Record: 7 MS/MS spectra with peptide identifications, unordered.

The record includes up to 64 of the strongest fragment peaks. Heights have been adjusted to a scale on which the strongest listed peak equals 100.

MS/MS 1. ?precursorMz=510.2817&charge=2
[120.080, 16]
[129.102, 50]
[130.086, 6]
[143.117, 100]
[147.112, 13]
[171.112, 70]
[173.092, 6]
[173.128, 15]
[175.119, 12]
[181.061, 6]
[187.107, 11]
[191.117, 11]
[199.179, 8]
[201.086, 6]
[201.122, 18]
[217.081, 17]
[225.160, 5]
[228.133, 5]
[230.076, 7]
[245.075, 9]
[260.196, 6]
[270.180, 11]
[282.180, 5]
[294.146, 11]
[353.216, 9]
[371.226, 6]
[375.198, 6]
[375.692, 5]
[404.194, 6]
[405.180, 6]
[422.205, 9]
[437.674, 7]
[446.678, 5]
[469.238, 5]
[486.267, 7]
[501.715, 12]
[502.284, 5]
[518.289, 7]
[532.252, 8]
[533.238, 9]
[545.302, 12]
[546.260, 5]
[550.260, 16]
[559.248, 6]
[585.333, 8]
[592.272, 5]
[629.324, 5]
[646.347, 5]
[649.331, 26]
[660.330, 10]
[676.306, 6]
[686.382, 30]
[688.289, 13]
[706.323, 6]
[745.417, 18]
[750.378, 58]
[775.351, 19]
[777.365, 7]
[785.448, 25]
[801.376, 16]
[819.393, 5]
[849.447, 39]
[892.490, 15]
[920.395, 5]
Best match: AVVTVQQM[Oxidation]K [0.99]
Marked peaks: a2 = 143.117, b2 = 171.112, y6 = 750.378, y1-H2O = 129.102, y7 = 849.447, y6-CH4SO = 686.382, y5 = 649.331, y7-CH4SO = 785.448, int VT = 201.122, y4 = 550.260, int VT-CO = 173.128, y1 = 147.112, y2 = 294.146, b3 = 270.180, y4-NH3 = 533.238, y3 = 422.205, b4-H2O = 353.216, y4-H2O = 532.252, y5-CH4SO = 585.333, y4-CH4SO = 486.267, y1-NH3 = 130.086, y3-NH3 = 405.180, b4 = 371.226, y3-H2O = 404.194, y6++ = 375.692, int VQ = 228.133

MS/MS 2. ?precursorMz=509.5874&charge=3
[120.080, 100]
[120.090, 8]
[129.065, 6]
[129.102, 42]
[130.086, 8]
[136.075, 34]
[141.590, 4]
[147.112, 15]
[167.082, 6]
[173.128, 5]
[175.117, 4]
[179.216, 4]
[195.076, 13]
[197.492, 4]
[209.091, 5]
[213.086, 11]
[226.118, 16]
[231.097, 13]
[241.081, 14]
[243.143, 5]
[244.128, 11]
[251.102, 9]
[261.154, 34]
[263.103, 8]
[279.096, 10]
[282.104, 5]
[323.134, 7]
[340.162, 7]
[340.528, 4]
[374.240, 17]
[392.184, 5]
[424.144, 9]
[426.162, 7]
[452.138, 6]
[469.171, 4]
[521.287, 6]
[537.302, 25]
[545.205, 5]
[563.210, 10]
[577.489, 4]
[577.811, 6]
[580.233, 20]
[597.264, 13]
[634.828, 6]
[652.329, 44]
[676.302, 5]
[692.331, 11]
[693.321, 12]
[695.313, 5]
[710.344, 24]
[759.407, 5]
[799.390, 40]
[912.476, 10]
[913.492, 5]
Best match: EENNKLFDYLNK [0.99]
Marked peaks: immonium F = 120.080, y5 = 652.329, y1-H2O = 129.102, y6 = 799.390, y2 = 261.154, immonium Y = 136.075, y4 = 537.302, b6-H2O = 710.344, y3 = 374.240, y1 = 147.112, b2-H2O = 241.081, b5-H2O = 597.264, a2 = 231.097, y2-NH3 = 244.128, int DY = 279.096, y7 = 912.476, int DY-CO = 251.102, int FD = 263.103, y1-NH3 = 130.086, int FDY = 426.162, y9++ = 577.811, y10++ = 634.828, y2-H2O = 243.143, b4-H2O = 469.171

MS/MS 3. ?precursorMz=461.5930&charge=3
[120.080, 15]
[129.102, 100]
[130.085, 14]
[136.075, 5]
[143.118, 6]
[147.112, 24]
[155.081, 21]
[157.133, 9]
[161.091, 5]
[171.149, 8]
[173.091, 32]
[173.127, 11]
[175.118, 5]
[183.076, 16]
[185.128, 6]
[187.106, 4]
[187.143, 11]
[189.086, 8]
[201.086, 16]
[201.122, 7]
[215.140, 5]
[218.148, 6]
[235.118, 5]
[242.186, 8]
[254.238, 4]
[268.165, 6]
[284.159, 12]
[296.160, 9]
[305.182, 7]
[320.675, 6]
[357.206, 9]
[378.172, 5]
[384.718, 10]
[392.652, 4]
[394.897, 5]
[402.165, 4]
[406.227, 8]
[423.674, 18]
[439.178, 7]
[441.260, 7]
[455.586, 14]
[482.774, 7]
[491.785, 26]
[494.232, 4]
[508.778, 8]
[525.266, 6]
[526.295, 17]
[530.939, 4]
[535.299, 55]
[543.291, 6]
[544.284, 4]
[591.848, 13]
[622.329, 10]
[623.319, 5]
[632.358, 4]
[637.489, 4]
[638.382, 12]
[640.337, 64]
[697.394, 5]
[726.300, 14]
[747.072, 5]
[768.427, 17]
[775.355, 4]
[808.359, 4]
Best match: EALSTLKPHTSAK [0.99]
Marked peaks: y1-H2O = 129.102, y6 = 640.337, y10++ = 535.299, a2 = 173.091, y9++ = 491.785, y1 = 147.112, y10-H2O++ = 526.295, y7 = 768.427, b2-H2O = 183.076, b2 = 201.086, y1-NH3 = 130.085, prec-H2O+++ = 455.586, y11++ = 591.848, int TL-CO = 187.143, y7++ = 384.718, y6-H2O = 622.329, b3-H2O = 296.160, int AL-CO = 157.133, y10+++ = 357.206, int LK = 242.186, int ST = 189.086, y4 = 406.227, y2-NH3 = 201.122, y3 = 305.182, y9-H2O++ = 482.774, y8++ = 441.260, y2 = 218.148, y6++ = 320.675, y5-H2O = 525.266, int AL = 185.128, y5 = 543.291, int PH = 235.118, y11+++ = 394.897, y6-NH3 = 623.319, int TL = 215.140, int ST-CO = 161.091, int PHTSA = 494.232

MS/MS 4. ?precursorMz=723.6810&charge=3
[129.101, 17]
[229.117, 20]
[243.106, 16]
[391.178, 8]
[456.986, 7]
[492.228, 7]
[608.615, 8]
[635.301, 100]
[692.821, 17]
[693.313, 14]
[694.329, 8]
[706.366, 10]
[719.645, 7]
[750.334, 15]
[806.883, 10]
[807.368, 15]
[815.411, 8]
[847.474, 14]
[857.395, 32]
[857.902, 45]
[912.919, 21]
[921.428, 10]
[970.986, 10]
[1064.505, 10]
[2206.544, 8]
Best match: IDVQTLDDPELDEPERER [0.90]
Marked peaks: y10++ = 635.301, y14++ 13C = 857.902, y14++ = 857.395, y15-NH3++ = 912.919, b2 = 229.117, y11++ = 692.821, y12++ = 750.334, y13++ = 806.883, y15++ = 921.428, y6 = 815.411

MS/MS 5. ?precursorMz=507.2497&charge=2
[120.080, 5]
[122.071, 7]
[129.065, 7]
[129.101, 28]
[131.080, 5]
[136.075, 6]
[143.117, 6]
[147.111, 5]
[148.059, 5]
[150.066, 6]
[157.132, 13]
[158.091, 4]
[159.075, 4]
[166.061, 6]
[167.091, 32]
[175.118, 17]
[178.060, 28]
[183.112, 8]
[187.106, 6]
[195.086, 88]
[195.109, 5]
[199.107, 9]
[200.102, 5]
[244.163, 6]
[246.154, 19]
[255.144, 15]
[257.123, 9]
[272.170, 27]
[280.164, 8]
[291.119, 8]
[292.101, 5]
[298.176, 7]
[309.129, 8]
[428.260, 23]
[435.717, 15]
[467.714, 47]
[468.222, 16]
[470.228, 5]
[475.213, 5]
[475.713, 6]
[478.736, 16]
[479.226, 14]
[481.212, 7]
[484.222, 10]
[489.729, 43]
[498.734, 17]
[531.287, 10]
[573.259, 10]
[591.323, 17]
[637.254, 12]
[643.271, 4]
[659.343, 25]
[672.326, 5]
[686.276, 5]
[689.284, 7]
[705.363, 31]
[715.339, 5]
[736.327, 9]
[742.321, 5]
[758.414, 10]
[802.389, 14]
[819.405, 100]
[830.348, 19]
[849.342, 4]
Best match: GHNNYGVPR [0.99]
Marked peaks: y7 = 819.405, b2 = 195.086, a2 = 167.091, y6 = 705.363, y2 = 272.170, y4 = 428.260, y5 = 591.323, prec-NH3++ = 498.734, y1 = 175.118, y8++ = 478.736, y2-NH3 = 255.144, b3-H2O = 291.119, b3 = 309.129, immonium Y = 136.075, y8-NH3++ = 470.228, b3-NH3 = 292.101, b7 = 742.321, y1-NH3 = 158.091

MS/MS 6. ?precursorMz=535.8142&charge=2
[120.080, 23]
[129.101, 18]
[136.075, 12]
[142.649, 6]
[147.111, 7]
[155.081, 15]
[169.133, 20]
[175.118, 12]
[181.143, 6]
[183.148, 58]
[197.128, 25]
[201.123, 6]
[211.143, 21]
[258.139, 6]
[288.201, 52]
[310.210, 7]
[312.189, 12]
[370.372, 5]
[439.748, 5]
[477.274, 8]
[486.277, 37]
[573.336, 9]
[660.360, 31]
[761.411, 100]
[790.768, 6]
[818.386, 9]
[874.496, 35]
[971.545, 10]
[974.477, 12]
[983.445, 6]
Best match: VPITSAVDLR [0.99]
Marked peaks: y7 = 761.411, int PI-CO = 183.148, y2 = 288.201, y9++ = 486.277, y8 = 874.496, y6 = 660.360, b2 = 197.128, int PI = 211.143, a2 = 169.133, y1 = 175.118, int PIT = 312.189, y9 = 971.545, y5 = 573.336, y9-H2O++ = 477.274, b3 = 310.210

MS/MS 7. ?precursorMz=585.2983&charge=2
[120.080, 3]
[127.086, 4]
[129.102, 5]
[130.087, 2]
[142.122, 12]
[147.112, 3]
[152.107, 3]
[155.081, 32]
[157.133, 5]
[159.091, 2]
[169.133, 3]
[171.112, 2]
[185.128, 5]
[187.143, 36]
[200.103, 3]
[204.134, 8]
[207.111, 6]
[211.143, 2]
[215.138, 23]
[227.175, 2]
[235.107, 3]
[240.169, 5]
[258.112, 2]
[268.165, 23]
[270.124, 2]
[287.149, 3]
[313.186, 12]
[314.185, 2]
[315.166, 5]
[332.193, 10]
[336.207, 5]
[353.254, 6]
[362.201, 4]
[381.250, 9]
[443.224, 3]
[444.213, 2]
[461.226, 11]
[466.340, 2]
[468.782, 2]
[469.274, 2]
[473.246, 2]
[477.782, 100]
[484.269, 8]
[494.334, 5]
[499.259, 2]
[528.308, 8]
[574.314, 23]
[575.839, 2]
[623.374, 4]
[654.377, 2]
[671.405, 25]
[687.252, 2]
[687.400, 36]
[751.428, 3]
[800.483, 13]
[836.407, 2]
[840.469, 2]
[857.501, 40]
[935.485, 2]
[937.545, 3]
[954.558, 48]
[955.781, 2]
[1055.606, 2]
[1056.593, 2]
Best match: SFVEALM[Oxidation]AASK [0.90]
Marked peaks: a2 = 207.111, y1-H2O = 129.102, b2 = 235.107, y1 = 147.112, immonium F = 120.080, y1-NH3 = 130.087, y9 = 935.485, y8 = 836.407

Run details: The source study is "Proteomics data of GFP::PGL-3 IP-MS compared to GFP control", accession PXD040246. The sample derives from Caenorhabditis elegans. Recorded for this sample: material: embryos; treatment: heat stress (26 °C); extract: GFP-Trap immunoprecipitation. The protease used was trypsin. The instrument was Orbitrap Exploris 480, and the fragmentation method was HCD.